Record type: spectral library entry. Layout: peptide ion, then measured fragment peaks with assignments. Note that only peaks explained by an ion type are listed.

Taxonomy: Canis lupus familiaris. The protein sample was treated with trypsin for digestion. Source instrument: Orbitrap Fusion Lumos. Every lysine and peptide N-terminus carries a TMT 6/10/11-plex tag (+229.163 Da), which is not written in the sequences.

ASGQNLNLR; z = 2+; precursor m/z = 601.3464
158.092 12 y1-NH3
175.118 54 y1
200.139 8 internal NL-CO
228.133 16 internal NL
230.170 97 intact tag
271.176 13 y2-NH3
273.211 27 a1
288.203 8 y2
300.130 5 internal GQN
301.207 31 b1
342.177 5 internal NLN
385.218 12 y3-NH3
387.163 5 internal SGQN
388.239 21 b2
402.244 8 y3
445.261 12 b3
515.331 10 y4
545.325 13 a4
573.319 50 b4
629.370 12 y5
659.364 9 a5
687.362 100 b5
772.450 16 a6
800.446 29 b6
814.453 14 y7
886.494 7 a7
901.484 47 y8
914.489 60 b7
Estimated probability: 0.99

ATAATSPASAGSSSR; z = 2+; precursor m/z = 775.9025
158.092 9 y1-NH3
175.119 26 y1
230.170 100 intact tag
238.119 10 internal SPA-H2O
245.125 7 y2-NH3
256.129 7 internal SPA
273.212 35 a1
301.207 56 b1
332.156 12 y3-NH3
343.161 7 internal SPAS
374.261 10 a2
402.255 54 b2
436.215 8 y4
445.297 16 a3
473.293 53 b3
493.237 8 y5
516.331 7 a4
544.330 45 b4
564.273 9 y6
617.382 12 a5
627.364 8 b5-H2O
634.284 10 y7-NH3
645.377 51 b5
704.417 9 a6
714.400 41 b6-H2O
732.409 63 b6
802.371 16 y9-NH3
819.397 66 y9
900.497 16 b8
906.427 42 y10
959.538 7 a9
987.527 13 b9
1007.473 38 y11
1058.564 8 b10
1078.513 59 y12
1149.552 50 y13
1232.588 7 y14-H2O
1250.599 71 y14
Estimated probability: 0.99

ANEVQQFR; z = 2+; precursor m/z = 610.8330
101.071 6 immonium Q
120.080 14 immonium F
158.092 20 y1-NH3
175.118 60 y1
230.170 100 intact tag
244.092 7 internal NE
257.124 8 internal QQ
273.212 23 a1
301.207 17 b1
305.161 15 y2-NH3
322.185 22 y2
343.161 8 internal NEV
415.250 20 b2
450.245 14 y3
471.218 8 internal NEVQ
516.298 21 a3
544.292 96 b3
578.306 8 y4
602.321 23 precursor-NH3++
615.366 17 a4
643.362 70 b4
677.374 29 y5
771.421 57 b5
806.420 13 y6
871.483 12 a6
899.479 36 b6
920.458 31 y7
Estimated probability: 0.99